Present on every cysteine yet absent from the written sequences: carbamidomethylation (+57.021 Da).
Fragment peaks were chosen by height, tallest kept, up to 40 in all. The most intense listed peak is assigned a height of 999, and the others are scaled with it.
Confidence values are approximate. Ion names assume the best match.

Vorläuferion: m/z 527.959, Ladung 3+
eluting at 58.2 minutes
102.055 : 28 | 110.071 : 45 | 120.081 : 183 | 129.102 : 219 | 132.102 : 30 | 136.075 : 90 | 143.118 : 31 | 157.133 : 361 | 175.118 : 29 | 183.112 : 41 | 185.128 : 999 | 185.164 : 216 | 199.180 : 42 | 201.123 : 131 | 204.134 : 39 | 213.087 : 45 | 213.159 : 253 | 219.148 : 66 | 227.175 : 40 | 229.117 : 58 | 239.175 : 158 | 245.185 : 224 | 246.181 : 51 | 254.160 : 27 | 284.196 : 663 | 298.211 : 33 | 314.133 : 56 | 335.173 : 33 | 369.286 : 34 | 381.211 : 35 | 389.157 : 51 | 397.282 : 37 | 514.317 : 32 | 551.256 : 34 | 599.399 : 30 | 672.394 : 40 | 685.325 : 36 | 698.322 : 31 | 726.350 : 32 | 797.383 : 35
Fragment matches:
ion	m/z
y2 +KV	246.181
y6	672.394
b6	726.350
b7 +A	797.383
a2	219.148
H immonium	110.071
F immonium	120.081
Candidate sequences:
1) VFLDHNALPDTLKV: 0.55

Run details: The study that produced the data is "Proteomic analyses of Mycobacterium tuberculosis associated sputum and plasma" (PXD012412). The study's record names Mycobacterium tuberculosis and Homo sapiens. Experimental condition: extract: FASP tryptic digest. The proteins were cleaved with trypsin. Note that the data were acquired on Q Exactive with HCD fragmentation.